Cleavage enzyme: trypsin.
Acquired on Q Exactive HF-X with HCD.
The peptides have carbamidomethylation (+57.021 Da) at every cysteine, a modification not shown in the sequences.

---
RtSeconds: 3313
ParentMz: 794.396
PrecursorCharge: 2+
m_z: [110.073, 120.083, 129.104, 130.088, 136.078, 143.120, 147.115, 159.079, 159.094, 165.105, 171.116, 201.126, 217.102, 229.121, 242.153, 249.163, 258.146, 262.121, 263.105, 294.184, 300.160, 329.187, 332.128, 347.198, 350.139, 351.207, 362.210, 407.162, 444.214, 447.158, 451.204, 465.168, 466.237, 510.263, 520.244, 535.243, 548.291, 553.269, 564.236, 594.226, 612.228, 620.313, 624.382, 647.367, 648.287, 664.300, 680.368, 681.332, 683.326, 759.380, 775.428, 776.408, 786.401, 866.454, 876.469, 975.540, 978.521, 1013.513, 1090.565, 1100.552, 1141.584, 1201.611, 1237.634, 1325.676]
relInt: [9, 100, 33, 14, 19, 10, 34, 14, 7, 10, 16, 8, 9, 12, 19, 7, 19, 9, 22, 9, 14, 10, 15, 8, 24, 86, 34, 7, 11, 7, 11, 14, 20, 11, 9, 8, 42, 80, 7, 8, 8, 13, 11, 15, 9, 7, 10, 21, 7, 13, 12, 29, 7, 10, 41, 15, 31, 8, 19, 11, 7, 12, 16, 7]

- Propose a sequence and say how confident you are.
  SAVETSFWGIYAEK, probability 90%

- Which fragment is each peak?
  120.083 -> Imm-F | 129.104 -> y1-H2O | 130.088 -> y1-NH3 | 136.078 -> Imm-Y | 147.115 -> y1 | 159.079 -> b2 | 159.094 -> Imm-W | 258.146 -> b3 | 300.160 -> int. AVE | 329.187 -> y3-H2O | 347.198 -> y3 | 510.263 -> y4 | 680.368 -> y6 | 866.454 -> y7 | 1013.513 -> y8 | 1100.552 -> y9 | 1201.611 -> y10

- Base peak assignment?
  The annotation at m/z 120.083 is Imm-F, which stands for the immonium ion of phenylalanine.